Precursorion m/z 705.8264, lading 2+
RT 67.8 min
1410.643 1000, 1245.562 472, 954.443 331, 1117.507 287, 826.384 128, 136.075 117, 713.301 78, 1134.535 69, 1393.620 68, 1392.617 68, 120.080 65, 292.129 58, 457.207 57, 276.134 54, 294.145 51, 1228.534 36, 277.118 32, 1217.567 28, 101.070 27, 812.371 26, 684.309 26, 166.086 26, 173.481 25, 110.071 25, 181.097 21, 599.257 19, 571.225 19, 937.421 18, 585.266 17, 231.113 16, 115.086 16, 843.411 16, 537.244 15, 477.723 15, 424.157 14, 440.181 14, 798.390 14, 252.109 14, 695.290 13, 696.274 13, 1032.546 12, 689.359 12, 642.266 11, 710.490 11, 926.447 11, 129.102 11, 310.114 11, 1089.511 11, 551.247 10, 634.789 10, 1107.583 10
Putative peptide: AAFGDHNIQYQF
ID confidence: confident, 99%
Mods: none; Molecular formula: C65H87N17O19; Theoretical neutral mass: 1409.6364 Da; Precursor error: +1.3 ppm; Matched intensity: 87%; Bond coverage: 7 of 11
Peak identities:
  101.07 immonium Q
  110.07 immonium H
  115.09 a2
  120.08 immonium F
  136.08 immonium Y
  166.09 y1
  252.11 internal HN
  276.13 y2-H2O
  277.12 y2-NH3
  292.13 internal QY
  294.15 y2
  310.11 internal GDH
  424.16 internal GDHN
  440.18 y3-NH3
  457.21 y3
  477.72 b9²⁺
  585.27 y4
  599.26 b6
  634.79 y10²⁺
  695.29 b7-H2O
  696.27 b7-NH3
  713.30 b7
  798.39 a8
  826.38 b8
  926.45 a9
  937.42 b9-NH3
  954.44 b9
  1089.51 a10
  1117.51 b10
  1217.57 a11
  1228.53 b11-NH3
  1245.56 b11
  1410.64 prec

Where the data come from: The sample was taken from Homo sapiens. Proteolytic digestion was not part of the sample preparation. The mass spectrometer used for acquisition was Orbitrap Fusion.